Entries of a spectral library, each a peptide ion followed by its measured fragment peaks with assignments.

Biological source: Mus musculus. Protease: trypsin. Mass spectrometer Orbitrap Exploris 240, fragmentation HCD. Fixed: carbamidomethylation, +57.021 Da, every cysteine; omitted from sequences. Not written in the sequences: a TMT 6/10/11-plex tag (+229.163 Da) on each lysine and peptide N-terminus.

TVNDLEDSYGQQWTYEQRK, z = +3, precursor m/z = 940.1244
[136.074, 43] (imm. Y)|[159.089, 10] (imm. W)|[228.104, 32]|[230.166, 61] (whole tag)|[303.218, 13] (a1)|[330.717, 10] (y3^2)|[331.213, 26] (b1)|[376.271, 18] (y1)|[402.284, 10] (a2)|[430.280, 20] (b2)|
[643.400, 15] (y3-NH3)|[659.345, 100] (b4)|[660.427, 13] (y3)|[772.430, 43] (b5)|[777.397, 10]|[901.466, 13] (b6)|[901.938, 36] (y12^2)|[934.122, 14] (parent-H2O^3)|[934.785, 11]|[935.499, 19] (y5-NH3)|
[952.528, 20] (y5)|[959.454, 16] (y13^2)|[1016.491, 44] (b7)|[1023.970, 9] (y14^2)|[1036.548, 17] (y6-NH3)|[1053.573, 26] (y6)|[1080.511, 14] (y15^2)|[1085.514, 14] (b8-H2O)|[1103.525, 25] (b8)|[1222.621, 12] (y7-NH3)|
[1231.563, 10]|[1239.650, 23] (y7)|[1322.112, 8]|[1323.611, 12] (b10)|[1330.623, 13]|[1340.220, 9]|[1350.683, 8] (y8-NH3)|[1367.707, 15] (y8)|[1451.665, 10] (b11)|[1552.786, 22] (y10)
Reliability: 99%